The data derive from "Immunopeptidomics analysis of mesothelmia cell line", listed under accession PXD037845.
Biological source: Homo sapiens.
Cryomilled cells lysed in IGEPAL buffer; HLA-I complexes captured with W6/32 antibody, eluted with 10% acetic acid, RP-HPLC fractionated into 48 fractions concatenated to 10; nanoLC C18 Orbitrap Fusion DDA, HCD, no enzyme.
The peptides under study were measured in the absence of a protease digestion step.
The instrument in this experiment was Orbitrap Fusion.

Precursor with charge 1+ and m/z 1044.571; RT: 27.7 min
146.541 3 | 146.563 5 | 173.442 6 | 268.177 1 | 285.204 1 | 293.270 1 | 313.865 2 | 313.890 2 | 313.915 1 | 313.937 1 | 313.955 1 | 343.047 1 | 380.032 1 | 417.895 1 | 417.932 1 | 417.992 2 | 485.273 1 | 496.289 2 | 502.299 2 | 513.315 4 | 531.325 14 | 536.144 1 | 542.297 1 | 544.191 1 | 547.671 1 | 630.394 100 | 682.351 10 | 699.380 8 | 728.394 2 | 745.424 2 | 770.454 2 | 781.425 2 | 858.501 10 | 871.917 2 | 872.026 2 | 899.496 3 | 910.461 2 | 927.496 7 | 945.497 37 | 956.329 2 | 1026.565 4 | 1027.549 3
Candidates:
- GEIDKRVEV	99%
Mods: none
Elemental formula: C44H77N13O16
Monoisotopic mass: 1043.5611 Da
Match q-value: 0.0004
Protein match: Cytoplasmic polyadenylation element-binding protein 4 (CPEB4, Q17RY0)
Position in protein: 649-657
Protein's organism: Homo sapiens
Precursor neutral mass: 1043.564 Da
Order taken from the database: G1-E2, V7-E8
Peak identities: int. KR at 285.204, y4-NH3 at 485.273, y4 at 502.299, int. IDKR at 513.315, y5 at 630.394, b6-NH3 at 682.351, b6 at 699.380, y6-NH3 at 728.394, y6 at 745.424, b7-NH3 at 781.425, y7 at 858.501, a8 at 899.496, b8-NH3 at 910.461, b8 at 927.496, p-H2O at 1026.565, p-NH3 at 1027.549